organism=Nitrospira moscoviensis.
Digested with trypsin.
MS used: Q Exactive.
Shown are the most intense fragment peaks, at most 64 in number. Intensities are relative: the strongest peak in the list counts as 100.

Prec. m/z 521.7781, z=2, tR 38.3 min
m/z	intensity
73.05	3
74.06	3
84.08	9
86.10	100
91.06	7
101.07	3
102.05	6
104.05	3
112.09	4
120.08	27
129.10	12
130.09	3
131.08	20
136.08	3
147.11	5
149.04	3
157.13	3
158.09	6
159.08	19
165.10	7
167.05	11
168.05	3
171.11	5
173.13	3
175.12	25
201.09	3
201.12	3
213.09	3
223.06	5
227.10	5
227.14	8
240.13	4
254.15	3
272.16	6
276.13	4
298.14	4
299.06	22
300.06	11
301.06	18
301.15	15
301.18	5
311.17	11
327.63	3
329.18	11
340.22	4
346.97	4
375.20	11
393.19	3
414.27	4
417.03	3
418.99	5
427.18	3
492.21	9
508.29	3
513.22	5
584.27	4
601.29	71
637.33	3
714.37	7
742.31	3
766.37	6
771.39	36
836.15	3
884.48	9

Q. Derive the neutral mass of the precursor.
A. 1041.542 Da, where the mass equals 2 times (m/z − 1.00728).

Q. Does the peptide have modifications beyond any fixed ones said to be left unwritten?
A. No, none to report.

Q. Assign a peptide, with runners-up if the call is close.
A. SALGLPEAER - 0.99

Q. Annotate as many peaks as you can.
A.
m/z 175.12: y(1)
m/z 375.20: y(3)
m/z 601.29: y(5)
m/z 301.15: y(5) 2+
m/z 714.37: y(6)
m/z 771.39: y(7)
m/z 884.48: y(8)
m/z 159.08: b(2)
m/z 272.16: b(3)
m/z 329.18: b(4)
m/z 158.09: y(1)-NH3
m/z 584.27: y(5)-NH3
m/z 254.15: b(3)-H2O
m/z 311.17: b(4)-H2O
m/z 131.08: a(2)
m/z 301.18: a(4)
m/z 171.11: int. LG
m/z 201.09: int. EA
m/z 227.10: int. PE
m/z 298.14: int. PEA
m/z 427.18: int. PEAE
m/z 86.10: immonium L/I
m/z 102.05: immonium E
m/z 112.09: immonium R-NH3

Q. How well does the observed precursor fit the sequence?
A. With a calculated m/z of 521.7800, the error comes to -3.7 ppm.